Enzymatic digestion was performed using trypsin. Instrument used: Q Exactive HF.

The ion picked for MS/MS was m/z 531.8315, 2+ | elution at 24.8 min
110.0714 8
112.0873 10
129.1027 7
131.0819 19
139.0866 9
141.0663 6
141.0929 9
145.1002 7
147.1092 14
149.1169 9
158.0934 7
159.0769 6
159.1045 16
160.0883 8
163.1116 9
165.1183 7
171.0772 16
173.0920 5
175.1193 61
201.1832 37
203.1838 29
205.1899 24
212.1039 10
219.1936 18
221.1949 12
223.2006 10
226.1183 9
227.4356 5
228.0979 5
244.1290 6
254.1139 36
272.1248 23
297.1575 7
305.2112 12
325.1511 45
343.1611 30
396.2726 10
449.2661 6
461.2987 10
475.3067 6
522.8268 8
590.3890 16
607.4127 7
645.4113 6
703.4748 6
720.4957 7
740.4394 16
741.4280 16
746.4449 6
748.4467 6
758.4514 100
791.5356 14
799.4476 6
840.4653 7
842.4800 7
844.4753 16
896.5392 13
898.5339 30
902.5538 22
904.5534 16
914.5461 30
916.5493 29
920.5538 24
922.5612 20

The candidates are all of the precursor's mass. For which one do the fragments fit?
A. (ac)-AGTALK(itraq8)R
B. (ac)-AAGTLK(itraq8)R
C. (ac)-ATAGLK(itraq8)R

Candidate A: (ac)-AGTALK(itraq8)R. b and y ions matched in the spectrum: 9 for A, 5 for B and 5 for C.

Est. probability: 99%
What each peak is:
R-NH3 immonium	112.0873
y1-NH3	158.0934
b2	171.0772
y1	175.1193
a3	244.1290
b3-H2O	254.1139
b3	272.1248
whole tag	305.2112
b4-H2O	325.1511
b4	343.1611
y4²⁺	396.2726
y6²⁺	475.3067
p-H2O²⁺	522.8268
y2-NH3	590.3890
y2	607.4127
y3-NH3	703.4748
y3	720.4957
y4	791.5356